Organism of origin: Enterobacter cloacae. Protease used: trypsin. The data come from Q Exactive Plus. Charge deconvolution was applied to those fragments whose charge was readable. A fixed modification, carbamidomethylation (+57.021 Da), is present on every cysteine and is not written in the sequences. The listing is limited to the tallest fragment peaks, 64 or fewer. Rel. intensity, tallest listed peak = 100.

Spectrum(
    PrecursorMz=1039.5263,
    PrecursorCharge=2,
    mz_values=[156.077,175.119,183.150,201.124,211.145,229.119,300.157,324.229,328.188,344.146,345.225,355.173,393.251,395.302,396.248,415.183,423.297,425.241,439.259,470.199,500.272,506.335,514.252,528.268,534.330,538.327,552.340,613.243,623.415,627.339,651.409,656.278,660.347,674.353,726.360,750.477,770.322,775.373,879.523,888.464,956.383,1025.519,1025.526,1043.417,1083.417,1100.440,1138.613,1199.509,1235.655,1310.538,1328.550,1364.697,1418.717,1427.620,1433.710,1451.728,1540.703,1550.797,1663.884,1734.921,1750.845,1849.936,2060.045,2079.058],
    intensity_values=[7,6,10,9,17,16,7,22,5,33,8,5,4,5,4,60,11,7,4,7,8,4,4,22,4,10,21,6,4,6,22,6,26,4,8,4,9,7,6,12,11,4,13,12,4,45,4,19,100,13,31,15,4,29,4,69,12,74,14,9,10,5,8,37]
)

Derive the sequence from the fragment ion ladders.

The precursor at m/z 1039.5263 with charge 2+ has a neutral mass of 2077.038 Da.

The y-ion series, read from the C-terminus, with a start of 19.018 (water plus a proton):
y1 175.119: +156.101 = R
y3 345.225: +170.106 = perhaps A + V, or G + L/I (order unknown)
y5 660.347: +315.122 = perhaps E + W (order unknown)
y6 775.373: +115.026 = D
y7 888.464: +113.091 = L/I
y8 1025.519: +137.055 = H
y9 1138.613: +113.094 = L/I
y10 1235.655: +97.042 = P
y11 1364.697: +129.042 = E
y12 1451.728: +87.031 = S
y13 1550.797: +99.069 = V
y14 1663.884: +113.087 = L/I
y15 1734.921: +71.037 = A
y16 1849.936: +115.015 = D
What is left from the last y ion to MH+: 228.11 = perhaps D + L/I, or E + V, or M + P (order unknown)

b ions read from the N-terminal end; the starting point is a proton (1.007):
b2 229.119: +228.112 = perhaps D + L/I, or E + V, or M + P (order unknown)
b3 344.146: +115.027 = D
b4 415.183: +71.037 = A
b5 528.268: +113.085 = L/I
b6 627.339: +99.071 = V
b? 1418.717: +791.378 = residues left unassigned

Partial sequence: [228.112]DALVSEPLHLD[315.122][170.106]R. Leu and Ile weigh the same, so both are written L.

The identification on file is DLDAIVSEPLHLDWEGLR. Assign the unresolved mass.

The gap of 228.112 is DL, calculated 228.111.
The gap of 315.122 is WE, calculated 315.122.
The gap of 170.106 is GL, calculated 170.106.
Peptide mass: 2077.048 Da (calculated).

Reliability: 0.99
Marked peaks:
175.119 y1
345.225 y3
660.347 y5
775.373 y6
888.464 y7
1025.519 y8
1138.613 y9
1235.655 y10
1364.697 y11
1451.728 y12
1550.797 y13
1663.884 y14
1734.921 y15
1849.936 y16
229.119 b2
344.146 b3
415.183 b4
528.268 b5
627.339 b6
1418.717 b13
1433.710 y12-H2O
201.124 a2
500.272 a5
183.150 int(PL-CO)
211.145 int(PL)
300.157 int(LDA)